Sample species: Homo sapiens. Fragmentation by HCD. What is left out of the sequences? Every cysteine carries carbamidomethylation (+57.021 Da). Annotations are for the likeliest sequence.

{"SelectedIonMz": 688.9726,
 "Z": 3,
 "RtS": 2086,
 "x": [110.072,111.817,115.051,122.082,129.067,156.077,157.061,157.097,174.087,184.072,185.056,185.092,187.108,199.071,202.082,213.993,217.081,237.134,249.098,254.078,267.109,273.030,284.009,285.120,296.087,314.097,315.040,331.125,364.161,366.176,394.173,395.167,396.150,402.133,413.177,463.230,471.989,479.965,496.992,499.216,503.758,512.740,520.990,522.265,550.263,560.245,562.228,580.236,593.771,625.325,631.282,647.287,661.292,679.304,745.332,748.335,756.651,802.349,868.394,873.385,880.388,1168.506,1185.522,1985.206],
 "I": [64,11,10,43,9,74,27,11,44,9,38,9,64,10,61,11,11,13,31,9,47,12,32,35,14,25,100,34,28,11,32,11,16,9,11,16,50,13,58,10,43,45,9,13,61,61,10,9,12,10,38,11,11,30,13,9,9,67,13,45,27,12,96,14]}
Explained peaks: y11 1185.522; y1 156.077; y7 802.349; immonium H 110.072; y4 560.245; b2 202.082; y2-H2O 267.109; y8 873.385; a2 174.087; b2-NH3 185.056; y5 631.282; y2 285.120; b3 331.125; y6-H2O^2 364.161; b8 880.388; b3-NH3 314.097; int(PEHV) 463.230; y3-NH3 396.150; int(HV) 237.134; y6 745.332; y11-NH3 1168.506; int(SP-CO) 157.097; y3-H2O 395.167; int(EHV) 366.176; y3 413.177; int(SE) 217.081; int(SE-H2O) 199.071; int(SP) 185.092; b2-H2O 184.072; int(AG) 129.067
Proposed peptide: NSESPEHVPSQAGNAFQEH (confident)
Theoretical neutral mass: 2063.8933 Da | Error: +1.3 ppm | Matched intensity: 53% | Bond coverage: 11 of 18 | Protein: Lymphocyte transmembrane adapter 1 (LAX1, Q8IWV1) | Position in protein: 123-141 | Species: Homo sapiens | Neutral mass: 2063.896 Da | Order taken from the database: N1-S2, S4-V8, P9-Q11